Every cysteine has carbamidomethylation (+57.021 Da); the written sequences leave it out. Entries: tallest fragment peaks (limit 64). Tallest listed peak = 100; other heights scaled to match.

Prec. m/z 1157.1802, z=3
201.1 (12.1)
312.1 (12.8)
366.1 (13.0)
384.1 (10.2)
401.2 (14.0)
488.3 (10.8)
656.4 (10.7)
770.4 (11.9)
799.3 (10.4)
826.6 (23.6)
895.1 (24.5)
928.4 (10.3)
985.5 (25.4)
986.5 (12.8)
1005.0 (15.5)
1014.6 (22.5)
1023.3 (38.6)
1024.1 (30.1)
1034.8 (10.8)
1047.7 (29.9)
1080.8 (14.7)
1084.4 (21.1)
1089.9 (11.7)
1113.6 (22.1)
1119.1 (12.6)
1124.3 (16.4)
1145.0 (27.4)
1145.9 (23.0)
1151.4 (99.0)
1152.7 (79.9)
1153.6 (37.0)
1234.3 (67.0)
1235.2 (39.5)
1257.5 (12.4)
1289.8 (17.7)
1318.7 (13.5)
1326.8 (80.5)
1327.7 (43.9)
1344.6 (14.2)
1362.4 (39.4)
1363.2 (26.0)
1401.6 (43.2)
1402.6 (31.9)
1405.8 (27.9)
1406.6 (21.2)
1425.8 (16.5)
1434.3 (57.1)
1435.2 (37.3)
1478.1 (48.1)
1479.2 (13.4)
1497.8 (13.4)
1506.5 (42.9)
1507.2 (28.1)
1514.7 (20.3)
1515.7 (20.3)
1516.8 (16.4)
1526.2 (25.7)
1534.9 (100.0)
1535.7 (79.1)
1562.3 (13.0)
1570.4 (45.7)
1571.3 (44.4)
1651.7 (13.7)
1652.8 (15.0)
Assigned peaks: 488.3 (y5) | 656.4 (y7) | 770.4 (y9) | 928.4 (y11) | 985.5 (y12) | 1113.6 (y14) | 1257.5 (y16) | 1344.6 (y17) | 1401.6 (y18) | 1514.7 (y19) | 1651.7 (y20) | 826.6 (y20²⁺) | 895.1 (y21²⁺) | 1023.3 (y23²⁺) | 1080.8 (y24²⁺) | 1124.3 (y25²⁺) | 1152.7 (y26²⁺) | 1234.3 (y27²⁺) | 1326.8 (y29²⁺) | 1362.4 (y30²⁺) | 1405.8 (y31²⁺) | 1434.3 (y32²⁺) | 1478.1 (y33²⁺) | 1506.5 (y34²⁺) | 1534.9 (y35²⁺) | 1570.4 (y36²⁺) | 1089.9 (y37³⁺) | 1119.1 (y38³⁺) | 401.2 (b5) | 201.1 (b5²⁺) | 1034.8 (b22²⁺) | 312.1 (b4-H2O) | 384.1 (b5-NH3) | 799.3 (b11-H2O or b27-H2O³⁺) | 986.5 (y12 M+1) | 1402.6 (y18 M+1) | 1515.7 (y19 M+1) | 1652.8 (y20 M+1)
Top hit: GGSQAGGSGSAGQYGSDQQHHLGSGSGAGGTGGPAGQAGR picked at isotope +1
Posterior probability: 55%
Other candidates: GGSQAGGSGSAGQYGSDQ[Deamidated]QHHLGSGSGAGGTGGPAGQAGR (10%); GGSQAGGSGSAGQYGSDQQ[Deamidated]HHLGSGSGAGGTGGPAGQAGR (10%); GGSQAGGSGSAGQ[Deamidated]YGSDQQHHLGSGSGAGGTGGPAGQAGR (10%)
From protein: Myozenin-1 (MYOZ1, Q9NP98)

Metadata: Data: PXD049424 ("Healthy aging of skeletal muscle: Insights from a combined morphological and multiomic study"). Sample from Homo sapiens. Sample details: material: skeletal muscle biopsy; clinical group: healthy (no neuromuscular disorder); extract: whole tissue protein lysate, tryptic digest. Cleaved with trypsin. Precursors were fragmented using HCD; instrument: Orbitrap Fusion Lumos. Fragment masses are of low resolution, good to about 0.5 m/z.